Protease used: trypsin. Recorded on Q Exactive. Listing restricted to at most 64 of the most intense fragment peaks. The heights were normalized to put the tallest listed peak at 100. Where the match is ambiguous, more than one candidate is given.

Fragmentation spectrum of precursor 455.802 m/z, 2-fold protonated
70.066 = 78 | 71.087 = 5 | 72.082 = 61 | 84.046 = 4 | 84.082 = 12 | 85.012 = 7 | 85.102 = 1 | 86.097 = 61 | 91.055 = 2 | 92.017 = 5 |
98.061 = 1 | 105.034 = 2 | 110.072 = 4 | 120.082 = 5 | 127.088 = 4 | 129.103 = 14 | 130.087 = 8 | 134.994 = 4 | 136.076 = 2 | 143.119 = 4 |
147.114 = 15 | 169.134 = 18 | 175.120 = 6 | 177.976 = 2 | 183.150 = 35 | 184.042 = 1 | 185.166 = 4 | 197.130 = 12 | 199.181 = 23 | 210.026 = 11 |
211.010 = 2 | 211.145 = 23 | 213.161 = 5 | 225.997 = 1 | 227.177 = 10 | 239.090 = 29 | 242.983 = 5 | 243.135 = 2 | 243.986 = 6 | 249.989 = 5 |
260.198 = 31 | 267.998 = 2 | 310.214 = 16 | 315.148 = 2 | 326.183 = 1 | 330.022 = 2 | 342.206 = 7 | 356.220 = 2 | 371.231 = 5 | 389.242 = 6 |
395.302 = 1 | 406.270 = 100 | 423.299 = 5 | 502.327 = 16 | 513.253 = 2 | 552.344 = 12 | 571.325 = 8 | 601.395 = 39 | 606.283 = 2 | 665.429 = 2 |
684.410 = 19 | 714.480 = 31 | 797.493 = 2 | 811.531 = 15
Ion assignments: 147.114 is y1 +K; 260.198 is y2 +L; 389.242 is y3 +E; 502.327 is y4 +I; 601.395 is y5 +V; 714.480 is y6 +L; 811.531 is y7 +P; 406.270 is y7 2+; 197.130 is b2 +VP; 310.214 is b3 +L; 129.103 is y1-H2O; 130.087 is y1-NH3; 371.231 is y3-H2O; 169.134 is a2; 183.150 is int(PL-CO); 185.166 is int(LV-CO); 211.145 is int(PL); 213.161 is int(LV); 243.135 is int(IE); 342.206 is int(VIE); 356.220 is int(IEL); 423.299 is int(PLVI); 552.344 is int(PLVIE); 665.429 is int(PLVIEL); 70.066 is imm. P; 72.082 is imm. V; 84.046 is imm. E-H2O; 84.082 is imm. K-NH3; 86.097 is imm. L/I
Best match: VPLVIELK 99%
Calculated mass: 909.5899 Da; Matched intensity: 77%; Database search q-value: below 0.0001; Measured neutral mass: 909.589 Da; Stretches of unproven order: none